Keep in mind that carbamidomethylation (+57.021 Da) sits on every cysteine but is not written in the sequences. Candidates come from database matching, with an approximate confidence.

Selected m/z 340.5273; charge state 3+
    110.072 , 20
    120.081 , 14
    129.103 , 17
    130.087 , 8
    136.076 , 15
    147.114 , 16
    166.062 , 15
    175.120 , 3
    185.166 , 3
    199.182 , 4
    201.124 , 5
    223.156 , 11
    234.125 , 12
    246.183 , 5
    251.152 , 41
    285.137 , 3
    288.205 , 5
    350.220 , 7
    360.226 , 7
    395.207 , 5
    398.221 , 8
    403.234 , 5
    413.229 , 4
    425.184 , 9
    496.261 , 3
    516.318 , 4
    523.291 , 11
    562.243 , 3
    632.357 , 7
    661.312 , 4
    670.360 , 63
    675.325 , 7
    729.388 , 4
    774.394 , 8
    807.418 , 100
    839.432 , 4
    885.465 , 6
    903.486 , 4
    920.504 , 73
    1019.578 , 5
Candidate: VLHFYNVK, secure
Mods: none
Chemical formula: C50H74N12O11
Calculated monoisotopic mass: 1018.5600 Da
Precursor error: +0.1 ppm
Matched intensity: 82%
Backbone bonds with an ion: 7 of 7
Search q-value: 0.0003
Measured neutral mass: 1018.560 Da
Residues the ladder does not order: none
Interpreted peaks: 147.114 y1 | 246.183 y2 | 360.226 y3 | 523.291 y4 | 670.360 y5 | 807.418 y6 | 920.504 y7 | 350.220 b3 | 774.394 b6 | 129.103 y1-H2O | 130.087 y1-NH3 | 185.166 a2 | 1019.578 precursor | 223.156 internal LH-CO | 251.152 internal LH | 285.137 internal HF | 398.221 internal LHF | 425.184 internal FYN | 562.243 internal HFYN | 110.072 H immonium | 120.081 F immonium | 136.076 Y immonium

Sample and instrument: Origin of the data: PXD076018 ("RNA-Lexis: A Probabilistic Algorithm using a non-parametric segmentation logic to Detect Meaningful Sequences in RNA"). The sample originates from Homo sapiens. Digestion of the proteins employed trypsin. MS instrument: Orbitrap Exploris 480. Peaks come from MaxQuant's processed lists, in which most multiply charged fragments are given as 1+.